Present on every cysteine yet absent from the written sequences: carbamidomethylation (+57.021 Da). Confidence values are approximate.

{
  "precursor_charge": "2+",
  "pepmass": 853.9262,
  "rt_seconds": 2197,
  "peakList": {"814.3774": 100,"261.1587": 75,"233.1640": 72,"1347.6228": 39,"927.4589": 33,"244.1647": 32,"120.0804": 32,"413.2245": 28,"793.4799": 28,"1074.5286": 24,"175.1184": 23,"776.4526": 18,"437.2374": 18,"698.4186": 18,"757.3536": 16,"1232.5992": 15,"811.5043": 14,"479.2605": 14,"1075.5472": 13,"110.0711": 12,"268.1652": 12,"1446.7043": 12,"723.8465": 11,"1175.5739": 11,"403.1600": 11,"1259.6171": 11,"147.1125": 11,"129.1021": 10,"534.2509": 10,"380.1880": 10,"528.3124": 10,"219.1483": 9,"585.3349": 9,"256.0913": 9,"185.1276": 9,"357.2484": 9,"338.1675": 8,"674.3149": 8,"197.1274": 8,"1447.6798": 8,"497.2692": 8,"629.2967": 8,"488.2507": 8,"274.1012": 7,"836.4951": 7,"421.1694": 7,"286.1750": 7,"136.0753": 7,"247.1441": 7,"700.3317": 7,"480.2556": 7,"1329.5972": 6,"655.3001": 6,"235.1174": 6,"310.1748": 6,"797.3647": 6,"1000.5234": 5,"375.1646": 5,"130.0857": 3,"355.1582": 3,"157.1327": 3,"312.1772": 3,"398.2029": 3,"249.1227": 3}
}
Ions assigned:
  110.0711 imm. H
  120.0804 imm. F
  175.1184 y1
  219.1483 internal FV-CO
  233.1640 a2
  247.1441 internal FV
  249.1227 internal TF
  256.0913 internal N[Deamidated]GT-H2O
  261.1587 b2
  274.1012 internal N[Deamidated]GT
  312.1772 y2
  413.2245 y3
  421.1694 internal N[Deamidated]GTF
  629.2967 y5
  674.3149 y13++
  700.3317 y6
  723.8465 y14++
  757.3536 y7
  814.3774 y8
  927.4589 y9
  1074.5286 y10
  1175.5739 y11
  1232.5992 y12
  1347.6228 y13
  1446.7043 y14
What it could be:
1. IFVN[Deamidated]GTFIGGATDTHR, probability 99%
Theoretical neutral mass: 1705.8424 Da
Share of listed intensity explained: 60%
Bond coverage: 13 of 15
Protein's organism: Homo sapiens
Observed mass: 1705.838 Da
Residues whose order the peaks leave open: I1-F2, T12-D13

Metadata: Sample organism: Homo sapiens. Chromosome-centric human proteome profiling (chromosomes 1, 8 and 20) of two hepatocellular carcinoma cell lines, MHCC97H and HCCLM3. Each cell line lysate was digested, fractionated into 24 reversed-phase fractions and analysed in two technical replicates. Sample conditions: run type: fraction series; strain: HCCLM3; material: cells; health: hepatocellular carcinoma; method: Q Exactive, data-dependent LC-MS/MS. Fragmentation technique: HCD.